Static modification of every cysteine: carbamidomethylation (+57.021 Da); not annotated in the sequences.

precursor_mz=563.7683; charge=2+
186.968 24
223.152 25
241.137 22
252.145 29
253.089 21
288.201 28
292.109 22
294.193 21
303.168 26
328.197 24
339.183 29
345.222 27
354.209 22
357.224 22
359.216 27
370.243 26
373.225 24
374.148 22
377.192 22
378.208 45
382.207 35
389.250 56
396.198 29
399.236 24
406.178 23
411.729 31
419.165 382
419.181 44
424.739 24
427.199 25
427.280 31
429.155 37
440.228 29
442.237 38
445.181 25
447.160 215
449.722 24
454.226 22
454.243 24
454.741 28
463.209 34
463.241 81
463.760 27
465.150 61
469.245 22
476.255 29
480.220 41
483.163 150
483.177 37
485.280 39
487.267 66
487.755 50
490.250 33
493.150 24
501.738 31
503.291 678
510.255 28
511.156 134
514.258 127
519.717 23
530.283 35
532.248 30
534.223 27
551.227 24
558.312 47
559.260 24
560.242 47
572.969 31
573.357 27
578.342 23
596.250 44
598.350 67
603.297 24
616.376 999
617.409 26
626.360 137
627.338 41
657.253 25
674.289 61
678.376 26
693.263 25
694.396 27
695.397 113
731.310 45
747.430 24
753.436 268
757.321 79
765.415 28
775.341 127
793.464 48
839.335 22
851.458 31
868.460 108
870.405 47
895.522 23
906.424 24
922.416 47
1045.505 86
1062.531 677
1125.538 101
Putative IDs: {"(pyro)-QM(ox)DHLNTLR": "99%"}
Calculated mass: 1125.5237 Da
Error: -1.5 ppm
Fragment assignments:
616.376 → y(5)
503.291 → y(4)
753.436 → y(6)
447.160 → b(4)-CH4SO
483.163 → a(4)
511.156 → b(4)
868.460 → y(7)
674.289 → b(6)-CH4SO
389.250 → y(3)
560.242 → b(5)-CH4SO
480.220 → DHLN internal
485.280 → y(4)-H2O
252.145 → y(4) 2+
288.201 → y(2)
493.150 → b(4)-H2O
839.335 → b(7)

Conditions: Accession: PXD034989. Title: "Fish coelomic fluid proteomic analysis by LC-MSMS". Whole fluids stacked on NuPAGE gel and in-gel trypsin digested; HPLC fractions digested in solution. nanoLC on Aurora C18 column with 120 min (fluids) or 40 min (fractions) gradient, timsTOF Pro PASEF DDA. Digestion protease: trypsin. The instrument in this experiment was timsTOF Pro.